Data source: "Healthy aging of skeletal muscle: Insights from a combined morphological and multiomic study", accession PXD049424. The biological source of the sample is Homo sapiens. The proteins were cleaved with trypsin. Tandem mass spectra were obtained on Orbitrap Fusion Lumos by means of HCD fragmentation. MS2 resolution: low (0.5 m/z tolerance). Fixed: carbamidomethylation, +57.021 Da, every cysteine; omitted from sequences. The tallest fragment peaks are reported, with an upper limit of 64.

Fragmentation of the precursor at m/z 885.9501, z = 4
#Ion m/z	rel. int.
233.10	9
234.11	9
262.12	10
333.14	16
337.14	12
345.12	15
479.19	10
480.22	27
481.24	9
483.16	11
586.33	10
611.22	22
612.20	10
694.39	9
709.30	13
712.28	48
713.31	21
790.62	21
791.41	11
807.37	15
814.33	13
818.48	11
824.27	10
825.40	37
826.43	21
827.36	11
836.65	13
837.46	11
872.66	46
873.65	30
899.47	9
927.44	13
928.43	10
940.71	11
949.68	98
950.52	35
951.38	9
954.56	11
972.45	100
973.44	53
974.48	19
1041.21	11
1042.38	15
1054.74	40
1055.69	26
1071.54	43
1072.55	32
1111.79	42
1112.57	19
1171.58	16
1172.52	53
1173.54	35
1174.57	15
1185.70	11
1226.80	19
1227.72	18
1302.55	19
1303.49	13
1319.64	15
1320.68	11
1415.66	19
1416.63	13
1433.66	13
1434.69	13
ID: VN(deam)VKNEEIDEMIKEAPGPINFTVFLTMFGEK, favoured, 70%; else VNVKN(deam)EEIDEMIKEAPGPINFTVFLTMFGEK, outside chance, 30%
From protein: Myosin regulatory light chain 2, ventricular/cardiac muscle isoform (MYL2, P10916) | Taxon: Homo sapiens
What each peak is under the best match: 333.14 = y3, 480.22 = y4, 611.22 = y5, 712.28 = y6, 825.40 = y7, 972.45 = y8, 1071.54 = y9, 1172.52 = y10, 1319.64 = y11, 1433.66 = y12, 1185.70 = y21^2, 814.33 = b7, 927.44 = b8, 1042.38 = b9, 1171.58 = b10, 586.33 = b10^2, 1302.55 = b11, 872.66 = b15^2, 949.68 = b17^2, 1054.74 = b19^2, 1111.79 = b20^2, 824.27 = b22^3, 694.39 = y6-H2O, 807.37 = y7-H2O, 1226.80 = b22-H2O^2, 790.62 = b21^3 or y21^3, 899.47 = y16^2 or a8, 481.24 = y4 M+1, 612.20 = y5 M+1, 713.31 = y6 M+1, 826.43 = y7 M+1, 928.43 = b8 M+1, 973.44 = y8 M+1, 1072.55 = y9 M+1, 1173.54 = y10 M+1, 1303.49 = b11 M+1, 1320.68 = y11 M+1, 1434.69 = y12 M+1